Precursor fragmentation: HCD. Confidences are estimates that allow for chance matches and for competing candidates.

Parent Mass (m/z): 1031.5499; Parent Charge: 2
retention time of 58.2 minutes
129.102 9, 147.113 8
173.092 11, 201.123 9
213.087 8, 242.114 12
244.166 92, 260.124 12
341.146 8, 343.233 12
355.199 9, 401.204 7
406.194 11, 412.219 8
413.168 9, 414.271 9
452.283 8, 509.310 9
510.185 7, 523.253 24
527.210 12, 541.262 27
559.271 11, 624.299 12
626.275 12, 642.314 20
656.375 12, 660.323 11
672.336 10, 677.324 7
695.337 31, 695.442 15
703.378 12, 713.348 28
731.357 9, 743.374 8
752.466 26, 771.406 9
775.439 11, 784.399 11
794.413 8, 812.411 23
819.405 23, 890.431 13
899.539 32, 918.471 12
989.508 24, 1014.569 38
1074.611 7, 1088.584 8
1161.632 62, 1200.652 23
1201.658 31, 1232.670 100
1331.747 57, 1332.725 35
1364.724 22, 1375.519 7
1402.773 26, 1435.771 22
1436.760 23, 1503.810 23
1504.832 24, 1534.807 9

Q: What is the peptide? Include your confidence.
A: TASLGETAVAFDFGPLAAVPK
Assignment confidence: 99%

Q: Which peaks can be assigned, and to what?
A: 147.11 -> y1, 244.17 -> y2, 343.23 -> y3, 414.27 -> y4, 695.44 -> y7, 752.47 -> y8, 899.54 -> y9, 1014.57 -> y10, 1161.63 -> y11, 1232.67 -> y12, 1331.75 -> y13, 1402.77 -> y14, 1503.81 -> y15, 173.09 -> b2, 260.12 -> b3, 559.27 -> b6, 660.32 -> b7, 731.36 -> b8, 129.10 -> y1-H2O, 242.11 -> b3-H2O, 355.20 -> b4-H2O, 412.22 -> b5-H2O, 541.26 -> b6-H2O, 642.31 -> b7-H2O, 713.35 -> b8-H2O, 812.41 -> b9-H2O, 201.12 -> internal-SL, 401.20 -> internal-LGET

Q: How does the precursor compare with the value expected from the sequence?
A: The m/z calculates to 1031.5464, so the error is +3.4 ppm.

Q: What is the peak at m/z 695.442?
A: m/z 695.442 corresponds to y7, i.e. the last 7 residues (PLAAVPK), charge 1+.